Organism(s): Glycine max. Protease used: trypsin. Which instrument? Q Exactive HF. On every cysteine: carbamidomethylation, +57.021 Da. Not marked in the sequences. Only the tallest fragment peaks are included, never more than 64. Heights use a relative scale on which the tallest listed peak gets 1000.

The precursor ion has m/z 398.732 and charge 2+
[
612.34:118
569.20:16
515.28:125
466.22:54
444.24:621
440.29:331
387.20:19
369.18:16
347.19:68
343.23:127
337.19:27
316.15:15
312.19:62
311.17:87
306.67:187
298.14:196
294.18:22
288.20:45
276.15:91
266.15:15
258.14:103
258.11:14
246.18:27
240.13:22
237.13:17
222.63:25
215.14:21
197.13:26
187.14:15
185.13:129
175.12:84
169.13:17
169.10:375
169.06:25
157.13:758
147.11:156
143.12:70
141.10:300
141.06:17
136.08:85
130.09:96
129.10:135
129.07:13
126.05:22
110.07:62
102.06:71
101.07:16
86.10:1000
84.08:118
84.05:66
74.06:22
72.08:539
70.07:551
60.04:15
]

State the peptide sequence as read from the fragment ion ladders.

Precursor m/z 398.732 at 2+ works out to 795.449 Da neutral mass.

y-ion series, C-terminus onward, starting at 19.018 (water plus a proton):
y1 147.11: +128.09 = K
y2 276.15: +129.04 = E
y3 347.19: +71.04 = A
y4 444.24: +97.05 = P
y5 515.28: +71.04 = A
y6 612.34: +97.06 = P
Interval from the last y ion to the full peptide (MH+): 184.12 = a gap, perhaps A + L/I

Result: [184.12]PAPAEK, incomplete where a mass is shown.

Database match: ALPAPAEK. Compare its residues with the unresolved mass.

- AL: calculated 184.121, observed 184.12
Its calculated mass is 795.449 Da, and the precursor gives 795.449.

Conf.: 0.99
Ions assigned: Imm-L/I = 86.10, a2 = 157.13, y4 = 444.24, Imm-P = 70.07, int PA = 169.10, int PA-CO = 141.10, int PAE = 298.14, y6++ = 306.67, y1 = 147.11, y1-H2O = 129.10, b2 = 185.13, y5 = 515.28, y6 = 612.34, Imm-K-NH3 = 84.08, y5++ = 258.14, y1-NH3 = 130.09, y2 = 276.15, Imm-E = 102.06, y3 = 347.19, Imm-E-H2O = 84.05, int PAPA = 337.19, y4++ = 222.63, int APA = 240.13, int APAE = 369.18